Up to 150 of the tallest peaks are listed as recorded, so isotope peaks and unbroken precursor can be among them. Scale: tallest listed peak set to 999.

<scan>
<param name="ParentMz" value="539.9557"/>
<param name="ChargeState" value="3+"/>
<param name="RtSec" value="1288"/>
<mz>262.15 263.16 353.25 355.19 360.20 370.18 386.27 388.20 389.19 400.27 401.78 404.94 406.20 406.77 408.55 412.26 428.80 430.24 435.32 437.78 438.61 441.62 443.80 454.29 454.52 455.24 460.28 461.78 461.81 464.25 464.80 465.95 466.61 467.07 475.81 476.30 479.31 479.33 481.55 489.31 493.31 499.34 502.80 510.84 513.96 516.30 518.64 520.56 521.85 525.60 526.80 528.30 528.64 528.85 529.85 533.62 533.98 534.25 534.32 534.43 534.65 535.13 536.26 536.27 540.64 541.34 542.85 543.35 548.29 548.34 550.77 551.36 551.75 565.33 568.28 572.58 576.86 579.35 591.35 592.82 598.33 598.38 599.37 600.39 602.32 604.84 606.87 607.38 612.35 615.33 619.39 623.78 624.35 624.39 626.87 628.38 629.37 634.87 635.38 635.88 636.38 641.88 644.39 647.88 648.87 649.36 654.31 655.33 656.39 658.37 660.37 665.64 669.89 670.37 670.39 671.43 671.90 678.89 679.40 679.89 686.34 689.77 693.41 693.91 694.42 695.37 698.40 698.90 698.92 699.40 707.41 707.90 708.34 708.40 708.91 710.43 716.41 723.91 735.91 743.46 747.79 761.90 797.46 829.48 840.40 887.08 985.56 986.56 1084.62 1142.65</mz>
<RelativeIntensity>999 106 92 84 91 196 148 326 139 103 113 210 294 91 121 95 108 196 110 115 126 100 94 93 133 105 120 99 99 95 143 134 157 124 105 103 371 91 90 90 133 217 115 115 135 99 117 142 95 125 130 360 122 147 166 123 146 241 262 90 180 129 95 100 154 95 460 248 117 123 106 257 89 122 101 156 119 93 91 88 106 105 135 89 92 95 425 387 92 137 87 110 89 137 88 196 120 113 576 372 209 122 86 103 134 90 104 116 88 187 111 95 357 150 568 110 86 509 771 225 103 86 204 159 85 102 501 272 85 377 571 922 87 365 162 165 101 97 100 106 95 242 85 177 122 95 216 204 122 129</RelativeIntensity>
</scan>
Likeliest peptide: KEKLTAASVGVQGSGW (confidence 99%)
PTMs: none
Formula: C71H116N20O23
Bond coverage: 9 of 15
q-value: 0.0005
Measured neutral mass: 1616.845 Da
Order not shown by the fragments: K1-K3, T5-S8, V9-G10
Ion assignments: 262.15 y2, 386.27 b3, 406.20 y4, 493.31 b10++, 499.34 b4, 542.85 b11++, 606.87 b12++, 635.38 b13++, 678.89 b14++, 707.41 b15++, 829.48 b8, 985.56 b10, 1084.62 b11

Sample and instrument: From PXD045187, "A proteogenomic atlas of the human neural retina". The sample was obtained from Homo sapiens. The sample: material: neural retina; clinical group: healthy (no visual impairment). Proteins were digested with chymotrypsin. Mass spectrometer used: timsTOF Pro 2. Expect fragment mass errors of up to 0.5 m/z.